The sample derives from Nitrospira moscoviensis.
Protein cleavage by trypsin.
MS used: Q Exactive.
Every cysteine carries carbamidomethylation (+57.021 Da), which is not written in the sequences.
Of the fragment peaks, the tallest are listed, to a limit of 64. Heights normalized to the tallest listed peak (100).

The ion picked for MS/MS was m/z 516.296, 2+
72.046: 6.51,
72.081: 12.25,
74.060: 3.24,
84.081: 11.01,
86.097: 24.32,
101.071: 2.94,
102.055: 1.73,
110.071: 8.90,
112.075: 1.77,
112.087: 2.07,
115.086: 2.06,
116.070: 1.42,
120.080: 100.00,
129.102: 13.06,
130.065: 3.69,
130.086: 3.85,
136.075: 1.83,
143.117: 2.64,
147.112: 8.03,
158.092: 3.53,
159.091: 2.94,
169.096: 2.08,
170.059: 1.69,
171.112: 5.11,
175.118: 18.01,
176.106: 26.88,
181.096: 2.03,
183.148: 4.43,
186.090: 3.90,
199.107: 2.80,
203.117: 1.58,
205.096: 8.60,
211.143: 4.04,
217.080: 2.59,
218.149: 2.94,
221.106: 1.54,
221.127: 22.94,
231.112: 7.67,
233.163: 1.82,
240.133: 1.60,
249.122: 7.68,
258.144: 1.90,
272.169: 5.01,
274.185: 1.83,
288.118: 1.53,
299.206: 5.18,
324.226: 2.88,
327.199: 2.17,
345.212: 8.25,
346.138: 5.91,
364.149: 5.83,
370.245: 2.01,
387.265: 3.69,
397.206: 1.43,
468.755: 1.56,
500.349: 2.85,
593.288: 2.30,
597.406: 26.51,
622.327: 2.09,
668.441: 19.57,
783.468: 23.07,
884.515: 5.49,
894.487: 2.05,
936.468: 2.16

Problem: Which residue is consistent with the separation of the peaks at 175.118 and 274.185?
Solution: Observed 99.067, residue mass 99.068, matched to valine (V).

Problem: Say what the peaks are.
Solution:
- immonium F, 120.080
- y5, 597.406
- immonium L/I, 86.097
- y7, 783.468
- a2, 221.127
- y6, 668.441
- y1, 175.118
- immonium V, 72.081
- b2, 249.122
- b2-H2O, 231.112
- b3-H2O, 346.138
- b3, 364.149
- y8, 884.515
- y5(2+), 299.206
- internal-PI-CO, 183.148
- internal-PI, 211.143
- y3, 387.265
- y1-NH3, 158.092
- immonium T, 74.060
- internal-PIL, 324.226
- y4, 500.349
- internal-TD, 217.080
- internal-AP, 169.096
- immonium R-NH3, 112.087
- y3-NH3, 370.245
- y2, 274.185
- internal-TDA, 288.118
- internal-DAPI, 397.206

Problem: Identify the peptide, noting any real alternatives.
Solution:
- FTDAPILVR (99%)

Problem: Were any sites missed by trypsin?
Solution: No, none.

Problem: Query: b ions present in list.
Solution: b2 and b3.

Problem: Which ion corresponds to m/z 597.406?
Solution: m/z: 597.406 | Ion: y5 | Description: the last 5 residues (PILVR), charge 1+

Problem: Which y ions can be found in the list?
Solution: y1, y2, y3, y4, y5, y6, y7 and y8.